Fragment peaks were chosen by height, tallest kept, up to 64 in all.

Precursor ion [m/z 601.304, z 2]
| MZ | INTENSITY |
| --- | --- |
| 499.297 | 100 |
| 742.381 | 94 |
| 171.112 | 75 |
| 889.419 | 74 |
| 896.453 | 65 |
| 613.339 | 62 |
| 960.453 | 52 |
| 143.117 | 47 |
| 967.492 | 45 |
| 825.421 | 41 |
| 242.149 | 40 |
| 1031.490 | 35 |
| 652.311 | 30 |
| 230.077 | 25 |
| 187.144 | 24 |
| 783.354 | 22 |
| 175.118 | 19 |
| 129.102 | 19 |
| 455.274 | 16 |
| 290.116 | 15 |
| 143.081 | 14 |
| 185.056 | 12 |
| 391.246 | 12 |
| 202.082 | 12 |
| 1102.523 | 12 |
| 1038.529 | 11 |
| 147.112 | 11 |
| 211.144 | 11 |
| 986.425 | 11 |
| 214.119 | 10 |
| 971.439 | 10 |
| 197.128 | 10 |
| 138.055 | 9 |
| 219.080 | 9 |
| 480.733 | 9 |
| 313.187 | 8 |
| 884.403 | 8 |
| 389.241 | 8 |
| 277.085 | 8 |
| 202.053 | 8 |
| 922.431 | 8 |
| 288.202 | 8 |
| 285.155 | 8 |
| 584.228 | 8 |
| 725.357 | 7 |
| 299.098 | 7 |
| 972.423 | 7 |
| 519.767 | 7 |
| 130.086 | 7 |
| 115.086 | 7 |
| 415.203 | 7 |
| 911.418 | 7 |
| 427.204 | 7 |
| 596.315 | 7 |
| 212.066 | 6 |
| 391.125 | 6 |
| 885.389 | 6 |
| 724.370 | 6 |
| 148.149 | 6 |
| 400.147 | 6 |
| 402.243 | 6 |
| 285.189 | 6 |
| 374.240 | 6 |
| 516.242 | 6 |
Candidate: VAAAM(+15.99)ENPNLR
Confidence: high, 99%
Modifications: oxidation on M5
Intensity explained: 71%
Measured neutral mass: 1200.593 Da
Order taken from the database: none
Annotated peaks: {"y4": 499.297, "y6": 742.381, "b2": 171.112, "y7": 889.419, "y8-CH4SO": 896.453, "y5": 613.339, "y8": 960.453, "a2": 143.117, "y9-CH4SO": 967.492, "y7-CH4SO": 825.421, "b3": 242.149, "y9": 1031.490, "y1": 175.118, "internal AAM(+15.99)": 290.116, "internal AA": 143.081, "y10": 1102.523, "y10-CH4SO": 1038.529, "internal AAA": 214.119, "internal AM(+15.99)": 219.080, "y8^2": 480.733, "b4": 313.187, "internal M(+15.99)E": 277.085, "y2": 288.202, "y6-NH3": 725.357, "internal AA-CO": 115.086, "y5-NH3": 596.315, "internal M(+15.99)EN": 391.125, "y6-H2O": 724.370, "y3": 402.243, "a4": 285.189}

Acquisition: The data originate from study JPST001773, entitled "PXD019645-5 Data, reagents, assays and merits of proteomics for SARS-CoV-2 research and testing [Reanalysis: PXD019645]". Digestion was done with trypsin. Which instrument? Orbitrap Fusion Lumos.